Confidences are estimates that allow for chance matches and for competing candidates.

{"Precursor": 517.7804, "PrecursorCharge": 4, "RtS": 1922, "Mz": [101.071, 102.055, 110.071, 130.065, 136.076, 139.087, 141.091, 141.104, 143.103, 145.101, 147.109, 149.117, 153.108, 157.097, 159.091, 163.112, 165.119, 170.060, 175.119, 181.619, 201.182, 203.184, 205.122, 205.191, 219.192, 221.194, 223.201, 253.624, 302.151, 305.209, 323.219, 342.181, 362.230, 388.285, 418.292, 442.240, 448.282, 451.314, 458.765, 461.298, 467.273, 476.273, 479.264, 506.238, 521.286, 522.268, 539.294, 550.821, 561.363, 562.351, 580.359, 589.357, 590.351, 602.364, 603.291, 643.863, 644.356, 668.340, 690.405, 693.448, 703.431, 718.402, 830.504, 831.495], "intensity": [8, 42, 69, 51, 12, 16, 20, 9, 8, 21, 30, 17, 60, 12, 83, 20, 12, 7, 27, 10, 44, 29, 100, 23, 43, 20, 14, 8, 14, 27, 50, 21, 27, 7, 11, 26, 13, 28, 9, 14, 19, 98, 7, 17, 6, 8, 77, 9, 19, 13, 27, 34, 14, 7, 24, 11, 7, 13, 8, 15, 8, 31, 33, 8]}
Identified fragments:
175.119,y1
506.238,y4
253.624,y4++
603.291,y5
302.151,y5++
362.230,b1
476.273,b2
589.357,b3
718.402,b4
442.240,y4-CH4SO
539.294,y5-CH4SO
668.340,y6-CH4SO
448.282,a2
561.363,a3
690.405,a4
102.055,immonium E
159.091,immonium W
Sequence: (itraq8)-GNLEWK(itraq8)EPPSM(ox)R - 0.99
Chemical formula: C77[13C]14H146N24[15N]2O26S; Monoisotopic mass: 2067.1033 Da; Explained intensity: 36%; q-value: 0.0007; Neutral mass: 2067.092 Da

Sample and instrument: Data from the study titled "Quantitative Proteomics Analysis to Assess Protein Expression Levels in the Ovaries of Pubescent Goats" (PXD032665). Taxon: Capra hircus. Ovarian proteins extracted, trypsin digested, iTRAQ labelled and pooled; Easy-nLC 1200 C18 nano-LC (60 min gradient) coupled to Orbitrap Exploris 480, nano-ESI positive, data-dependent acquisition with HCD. Experimental condition: strain: Anhui white goat; material: ovary; itraq mix: prepubertal and pubertal ovaries. Digested with trypsin.